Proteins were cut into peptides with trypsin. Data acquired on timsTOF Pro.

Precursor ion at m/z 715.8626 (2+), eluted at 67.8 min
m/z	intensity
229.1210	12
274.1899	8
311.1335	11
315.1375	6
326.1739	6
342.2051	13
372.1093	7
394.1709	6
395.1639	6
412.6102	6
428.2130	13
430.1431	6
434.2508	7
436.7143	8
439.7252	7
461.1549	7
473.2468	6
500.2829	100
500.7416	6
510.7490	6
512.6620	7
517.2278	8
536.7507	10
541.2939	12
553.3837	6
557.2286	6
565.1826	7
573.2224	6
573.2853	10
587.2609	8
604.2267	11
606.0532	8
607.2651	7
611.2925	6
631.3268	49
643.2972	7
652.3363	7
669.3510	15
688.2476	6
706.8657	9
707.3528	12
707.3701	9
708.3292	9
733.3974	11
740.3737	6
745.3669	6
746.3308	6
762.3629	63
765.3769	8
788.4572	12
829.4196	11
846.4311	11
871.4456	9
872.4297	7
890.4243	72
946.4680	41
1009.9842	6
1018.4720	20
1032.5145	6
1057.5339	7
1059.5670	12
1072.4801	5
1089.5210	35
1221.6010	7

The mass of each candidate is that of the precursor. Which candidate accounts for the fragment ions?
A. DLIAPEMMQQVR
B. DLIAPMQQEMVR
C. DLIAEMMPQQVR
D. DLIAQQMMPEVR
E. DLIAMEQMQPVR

Candidate D: DLIAQQMMPEVR.

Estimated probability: 0.99
Fragment assignments:
* 500.2829 = y4
* 890.4243 = y7
* 762.3629 = y6
* 631.3268 = y5
* 1089.5210 = y9
* 1018.4720 = y8
* 669.3510 = b6
* 342.2051 = b3
* 541.2939 = b5
* 707.3528 = precursor-NH3++
* 229.1210 = b2
* 536.7507 = y9-NH3++
* 707.3701 = precursor-H2O++ isotope
* 706.8657 = precursor-H2O++
* 436.7143 = y7-H2O++
* 274.1899 = y2
* 652.3363 = b6-NH3
* 326.1739 = PEV internal
* 500.7416 = y8-H2O++
* 1072.4801 = y9-NH3